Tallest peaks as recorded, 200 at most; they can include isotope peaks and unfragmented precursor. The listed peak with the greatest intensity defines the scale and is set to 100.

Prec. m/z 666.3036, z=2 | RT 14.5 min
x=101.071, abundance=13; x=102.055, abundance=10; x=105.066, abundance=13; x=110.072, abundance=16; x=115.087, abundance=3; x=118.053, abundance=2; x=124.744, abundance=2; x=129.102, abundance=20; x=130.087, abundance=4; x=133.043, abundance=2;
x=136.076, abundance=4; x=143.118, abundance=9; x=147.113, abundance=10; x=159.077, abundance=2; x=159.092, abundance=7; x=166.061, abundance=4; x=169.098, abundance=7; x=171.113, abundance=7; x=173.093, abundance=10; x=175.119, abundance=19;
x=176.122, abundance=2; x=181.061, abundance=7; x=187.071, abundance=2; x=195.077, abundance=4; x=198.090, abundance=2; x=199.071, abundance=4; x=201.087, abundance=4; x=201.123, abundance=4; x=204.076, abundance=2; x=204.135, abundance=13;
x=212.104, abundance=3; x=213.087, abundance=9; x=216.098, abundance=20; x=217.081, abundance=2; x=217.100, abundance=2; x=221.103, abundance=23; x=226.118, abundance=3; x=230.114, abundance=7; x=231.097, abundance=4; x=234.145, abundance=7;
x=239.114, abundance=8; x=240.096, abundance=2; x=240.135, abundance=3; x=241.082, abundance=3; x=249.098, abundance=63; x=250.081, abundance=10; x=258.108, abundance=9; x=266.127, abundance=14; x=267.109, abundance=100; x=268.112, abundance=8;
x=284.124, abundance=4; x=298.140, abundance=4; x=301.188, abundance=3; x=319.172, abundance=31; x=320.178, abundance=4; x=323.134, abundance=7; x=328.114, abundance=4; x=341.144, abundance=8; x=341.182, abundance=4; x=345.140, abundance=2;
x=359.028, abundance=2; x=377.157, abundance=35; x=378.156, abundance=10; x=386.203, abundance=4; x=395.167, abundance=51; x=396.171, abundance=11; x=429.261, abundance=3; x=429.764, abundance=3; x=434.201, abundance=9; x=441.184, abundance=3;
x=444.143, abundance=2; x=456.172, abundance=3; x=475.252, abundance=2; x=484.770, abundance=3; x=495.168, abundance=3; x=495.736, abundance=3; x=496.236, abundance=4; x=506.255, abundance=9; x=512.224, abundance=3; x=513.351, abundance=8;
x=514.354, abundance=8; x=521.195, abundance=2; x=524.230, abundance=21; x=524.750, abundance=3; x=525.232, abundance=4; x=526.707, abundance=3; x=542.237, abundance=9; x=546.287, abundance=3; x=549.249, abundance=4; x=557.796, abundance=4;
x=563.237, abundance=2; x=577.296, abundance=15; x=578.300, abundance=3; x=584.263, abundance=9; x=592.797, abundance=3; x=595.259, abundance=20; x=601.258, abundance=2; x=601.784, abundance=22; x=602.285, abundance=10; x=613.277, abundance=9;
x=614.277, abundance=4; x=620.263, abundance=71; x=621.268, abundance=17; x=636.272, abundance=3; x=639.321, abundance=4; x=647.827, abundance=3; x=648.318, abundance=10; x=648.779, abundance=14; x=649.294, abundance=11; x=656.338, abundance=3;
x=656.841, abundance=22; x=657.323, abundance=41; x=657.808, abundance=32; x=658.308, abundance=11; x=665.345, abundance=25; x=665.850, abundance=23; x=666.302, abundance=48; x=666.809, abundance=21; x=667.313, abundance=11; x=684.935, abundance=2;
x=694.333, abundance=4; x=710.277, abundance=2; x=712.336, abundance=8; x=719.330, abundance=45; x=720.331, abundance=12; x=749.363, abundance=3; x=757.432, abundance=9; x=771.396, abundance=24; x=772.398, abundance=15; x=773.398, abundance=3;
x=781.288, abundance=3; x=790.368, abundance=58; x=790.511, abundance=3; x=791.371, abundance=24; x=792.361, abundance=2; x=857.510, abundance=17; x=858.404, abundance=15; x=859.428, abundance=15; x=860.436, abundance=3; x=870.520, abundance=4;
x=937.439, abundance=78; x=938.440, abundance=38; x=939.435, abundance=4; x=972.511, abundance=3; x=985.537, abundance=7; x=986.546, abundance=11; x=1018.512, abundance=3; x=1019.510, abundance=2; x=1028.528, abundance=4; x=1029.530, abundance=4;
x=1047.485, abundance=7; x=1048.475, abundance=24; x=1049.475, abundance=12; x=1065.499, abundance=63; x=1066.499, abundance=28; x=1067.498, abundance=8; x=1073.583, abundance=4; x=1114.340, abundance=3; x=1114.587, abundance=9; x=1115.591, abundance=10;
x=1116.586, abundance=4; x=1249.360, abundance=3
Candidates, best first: {"EHQFAVGEDSGR": 0.99}
Modifications: none
Molecular formula: C55H82N18O21
Calculated mass: 1330.5902 Da
Error: +1.8 ppm
Matched intensity: 58%
Bonds covered: 10 of 11
Stretches of unproven order: S10-G11
Identified fragments:
101.071 → immonium Q
102.055 → a1
110.072 → immonium H
143.118 → int(AV-CO)
159.077 → int(GE-CO)
171.113 → int(AV)
175.119 → y1
176.122 → y1 13C
187.071 → int(GE)
239.114 → a2
249.098 → b2-H2O
266.127 → int(HQ)
267.109 → b2
268.112 → b2 13C
319.172 → y3
320.178 → y3 13C
377.157 → b3-H2O
395.167 → b3
396.171 → b3 13C
434.201 → y4
524.230 → b4-H2O
525.232 → b4-H2O 13C
542.237 → b4
563.237 → y5
595.259 → b5-H2O
601.784 → y11(2+)
602.285 → y11(2+) 13C
613.277 → b5
614.277 → b5 13C
620.263 → y6
621.268 → y6 13C
666.302 → precursor(2+)
666.809 → precursor(2+) 13C
667.313 → precursor(2+) 13C2
694.333 → b6-H2O
712.336 → b6
719.330 → y7
720.331 → y7 13C
790.368 → y8
791.371 → y8 13C
937.439 → y9
938.440 → y9 13C
939.435 → y9 13C2
1047.485 → y10-H2O
1048.475 → y10-NH3
1049.475 → y10-NH3 13C
1065.499 → y10
1066.499 → y10 13C
1067.498 → y10 13C2

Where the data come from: Biological source: Homo sapiens. Experimental condition: run type: fraction series; strain: Hep3B; material: cells; health: hepatocellular carcinoma; method: Q Exactive, data-dependent LC-MS/MS; fraction: fraction 16. The fragmentation method was HCD.